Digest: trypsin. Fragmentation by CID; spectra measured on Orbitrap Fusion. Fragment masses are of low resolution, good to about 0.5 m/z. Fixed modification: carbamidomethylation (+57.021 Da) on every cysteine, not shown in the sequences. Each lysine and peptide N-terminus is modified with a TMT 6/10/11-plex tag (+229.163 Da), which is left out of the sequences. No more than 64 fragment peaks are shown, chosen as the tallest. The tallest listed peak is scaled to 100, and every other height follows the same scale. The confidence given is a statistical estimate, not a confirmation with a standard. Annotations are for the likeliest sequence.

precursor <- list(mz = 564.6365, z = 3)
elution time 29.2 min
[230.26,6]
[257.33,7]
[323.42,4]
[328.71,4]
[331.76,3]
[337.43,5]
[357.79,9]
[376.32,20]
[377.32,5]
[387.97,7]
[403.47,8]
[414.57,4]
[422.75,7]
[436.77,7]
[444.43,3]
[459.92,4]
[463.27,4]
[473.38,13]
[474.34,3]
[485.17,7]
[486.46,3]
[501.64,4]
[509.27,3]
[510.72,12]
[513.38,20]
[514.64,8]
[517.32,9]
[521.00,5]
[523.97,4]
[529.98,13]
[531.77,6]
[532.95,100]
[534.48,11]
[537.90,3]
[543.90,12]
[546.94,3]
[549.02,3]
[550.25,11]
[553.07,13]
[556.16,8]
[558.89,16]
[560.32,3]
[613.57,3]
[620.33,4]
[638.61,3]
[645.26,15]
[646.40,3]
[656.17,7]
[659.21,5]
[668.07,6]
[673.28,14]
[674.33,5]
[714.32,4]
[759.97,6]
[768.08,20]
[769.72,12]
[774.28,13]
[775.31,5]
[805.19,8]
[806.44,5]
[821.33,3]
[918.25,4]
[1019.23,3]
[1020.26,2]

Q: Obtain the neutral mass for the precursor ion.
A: With 1.00728 as the proton mass, (m/z − 1.00728) × 3 = 1690.888 Da.

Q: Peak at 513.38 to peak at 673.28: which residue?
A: A gap of 159.90 fits cysteine (C) with carbamidomethylation, residue mass 160.03.

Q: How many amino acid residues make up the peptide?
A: Length: 10 residues.

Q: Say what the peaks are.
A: 376.32 is y1 +K, 513.38 is y2 +H, 673.28 is y3 +C, 774.28 is y4 +T, 517.32 is b3 +STV, 645.26 is b4 +Q, 805.19 is b5 +C, 403.47 is b5^2+, 510.72 is b7^2+ +LT, 558.89 is prec-H2O^3+, 377.32 is y1 isotope, 646.40 is b4 isotope, 674.33 is y3 isotope, 775.31 is y4 isotope

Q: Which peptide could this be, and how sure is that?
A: STVQCLTCHK 99%

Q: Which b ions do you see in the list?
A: b3, b4, b5 and b7.

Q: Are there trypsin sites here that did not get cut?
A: No missed cleavages.